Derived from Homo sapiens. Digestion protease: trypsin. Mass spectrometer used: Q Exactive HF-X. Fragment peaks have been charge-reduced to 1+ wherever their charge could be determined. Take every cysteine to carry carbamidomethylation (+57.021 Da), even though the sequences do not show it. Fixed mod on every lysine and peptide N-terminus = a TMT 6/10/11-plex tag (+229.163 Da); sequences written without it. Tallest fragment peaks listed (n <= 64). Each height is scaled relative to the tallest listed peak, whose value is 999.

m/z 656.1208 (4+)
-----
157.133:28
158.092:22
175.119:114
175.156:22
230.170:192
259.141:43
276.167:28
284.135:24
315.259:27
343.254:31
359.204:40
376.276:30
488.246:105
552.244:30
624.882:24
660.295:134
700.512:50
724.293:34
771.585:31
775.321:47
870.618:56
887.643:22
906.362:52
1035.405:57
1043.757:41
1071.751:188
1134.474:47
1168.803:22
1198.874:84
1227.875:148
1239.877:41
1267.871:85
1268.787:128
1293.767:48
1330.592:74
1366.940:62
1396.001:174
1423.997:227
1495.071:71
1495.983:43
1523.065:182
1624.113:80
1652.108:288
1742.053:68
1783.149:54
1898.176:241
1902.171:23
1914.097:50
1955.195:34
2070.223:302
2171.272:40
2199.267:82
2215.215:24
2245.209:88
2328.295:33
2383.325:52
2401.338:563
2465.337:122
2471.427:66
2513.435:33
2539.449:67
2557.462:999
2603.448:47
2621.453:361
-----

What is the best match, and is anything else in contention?
IKVAKPVVEMDGDEM(ox)TR
Probability correct: 0.99

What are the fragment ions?
prec = 2621.45 | b_13 = 2070.22 | b_9 = 1652.11 | b_11 = 1898.18 | b_7 = 1424.00 | whole tag = 230.17 | b_8 = 1523.07 | a_7 = 1396.00 | b_5 = 1227.88 | y_6-CH4SO = 660.30 | y_1 = 175.12 | y_4-CH4SO = 488.25 | b_14 = 2199.27 | a_9 = 1624.11 | y_12-CH4SO = 1330.59 | a_8 = 1495.07 | y_9-CH4SO = 1035.41 | b_4 = 870.62 | b_10 = 1783.15 | y_8-CH4SO = 906.36 | b_2 = 700.51 | y_7-CH4SO = 775.32 | y_10-CH4SO = 1134.47 | y_2-NH3 = 259.14 | y_3-CH4SO = 359.20 | a_14 = 2171.27 | y_6 = 724.29 | b_12 = 1955.20 | b_15-H2O = 2328.30 | b_1 = 343.25 | a_3 = 771.59 | y_4 = 552.24 | y_2 = 276.17 | a_1 = 315.26 | y_16-CH4SO = 2215.22 | y_1-NH3 = 158.09

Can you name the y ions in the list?
y1, y2, y4 and y6.

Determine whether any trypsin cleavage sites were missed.
The peptide has 1, after K2.

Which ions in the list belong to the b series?
b1, b2, b4, b5, b7, b8, b9, b10, b11, b12, b13 and b14.

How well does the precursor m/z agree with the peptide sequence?
The computed m/z is 656.1207; the error is therefore +0.2 ppm.